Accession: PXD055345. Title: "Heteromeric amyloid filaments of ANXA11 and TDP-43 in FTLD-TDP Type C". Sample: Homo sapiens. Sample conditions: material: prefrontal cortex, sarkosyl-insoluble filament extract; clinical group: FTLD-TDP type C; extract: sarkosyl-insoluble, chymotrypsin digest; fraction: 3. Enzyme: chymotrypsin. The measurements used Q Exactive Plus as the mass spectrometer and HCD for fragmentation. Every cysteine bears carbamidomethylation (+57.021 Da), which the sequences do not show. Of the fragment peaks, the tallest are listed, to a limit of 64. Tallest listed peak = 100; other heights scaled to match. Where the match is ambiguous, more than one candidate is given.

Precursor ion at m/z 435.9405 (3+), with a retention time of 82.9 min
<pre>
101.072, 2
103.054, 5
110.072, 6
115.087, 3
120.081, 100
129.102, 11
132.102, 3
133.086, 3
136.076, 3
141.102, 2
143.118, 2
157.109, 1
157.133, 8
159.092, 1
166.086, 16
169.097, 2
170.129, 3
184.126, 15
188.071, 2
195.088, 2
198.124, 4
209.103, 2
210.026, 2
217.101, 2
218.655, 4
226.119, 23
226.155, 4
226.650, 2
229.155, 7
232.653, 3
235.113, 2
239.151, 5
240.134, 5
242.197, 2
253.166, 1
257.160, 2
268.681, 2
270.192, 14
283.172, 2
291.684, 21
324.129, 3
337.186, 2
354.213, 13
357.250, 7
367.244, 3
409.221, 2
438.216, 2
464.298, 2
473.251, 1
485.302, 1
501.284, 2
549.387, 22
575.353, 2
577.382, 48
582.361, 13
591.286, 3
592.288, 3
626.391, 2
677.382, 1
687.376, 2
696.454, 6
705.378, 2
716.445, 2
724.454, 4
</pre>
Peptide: RIPPLFPQKPL
Confidence: 99%
Elemental formula: C64H104N16O13; Monoisotopic mass: 1304.7969 Da; Mass error: +2.1 ppm; Backbone bonds with an ion: 9 of 10; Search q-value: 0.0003; Peptide ends: one end was not made by the enzyme
Marked peaks: 132.102: y1; 229.155: y2; 357.250: y3; 582.361: y5; 291.684: y5^2; 575.353: y10^2; 270.192: b2; 367.244: b3; 184.126: b3^2; 464.298: b4; 232.653: b4^2; 577.382: b5; 724.454: b6; 283.172: y5-17^2; 253.166: b2-17; 354.213: b6-17^2; 242.197: a2; 549.387: a5; 696.454: a6; 198.124: internal PQ-28; 226.119: internal PQ; 226.155: internal KP; 257.160: internal QK; 501.284: internal FPQK; 101.072: imm Q; 120.081: imm F